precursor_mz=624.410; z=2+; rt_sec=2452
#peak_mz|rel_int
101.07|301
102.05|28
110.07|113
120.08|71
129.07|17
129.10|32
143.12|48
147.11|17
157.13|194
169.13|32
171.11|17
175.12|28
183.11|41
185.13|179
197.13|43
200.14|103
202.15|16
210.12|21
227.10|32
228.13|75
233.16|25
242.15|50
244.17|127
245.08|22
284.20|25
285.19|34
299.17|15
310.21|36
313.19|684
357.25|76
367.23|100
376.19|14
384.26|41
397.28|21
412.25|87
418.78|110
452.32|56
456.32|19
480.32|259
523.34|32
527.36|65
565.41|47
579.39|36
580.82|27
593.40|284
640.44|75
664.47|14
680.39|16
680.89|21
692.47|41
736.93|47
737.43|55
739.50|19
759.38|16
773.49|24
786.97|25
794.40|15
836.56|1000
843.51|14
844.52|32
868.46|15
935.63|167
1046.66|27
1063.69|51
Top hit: ALQVPVLGIIPK (99%)
PTMs: none; Formula: C60H106N14O14; Intensity explained: 83%; Protein: Capsular exopolysaccharide family (Amuc_1413, B2UKW3); Position in protein: 460-471; Organism: Akkermansia muciniphila; Residues the ladder does not order: A1-L2, G8-I9
Peak labels: 147.11 (y1), 244.17 (y2), 357.25 (y3), 527.36 (y5), 640.44 (y6), 739.50 (y7), 836.56 (y8), 418.78 (y8^2), 935.63 (y9), 1063.69 (y10), 185.13 (b2), 313.19 (b3), 412.25 (b4), 129.10 (y1-18), 452.32 (y4-18), 1046.66 (y10-17), 157.13 (a2), 285.19 (a3), 384.26 (a4), 143.12 (internal LG-28), 169.13 (internal VP-28), 171.11 (internal LG), 197.13 (internal VP), 200.14 (internal QV-28), 228.13 (internal QV), 242.15 (internal LQ), 284.20 (internal LGI), 310.21 (internal PVL), 367.23 (internal PVLG), 397.28 (internal LGII), 480.32 (internal PVLGI), 593.40 (internal PVLGII), 101.07 (imm(Q))

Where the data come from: The sample was sourced from Akkermansia muciniphila ATCC BAA-835. Conditions of this sample: strain: MucT (ATCC BAA-835); material: cells; medium: basal medium; treatment: vehicle control; time: 21 h. The proteins had been digested by trypsin. Spectra were acquired by HCD fragmentation; the instrument was Orbitrap Exploris 480.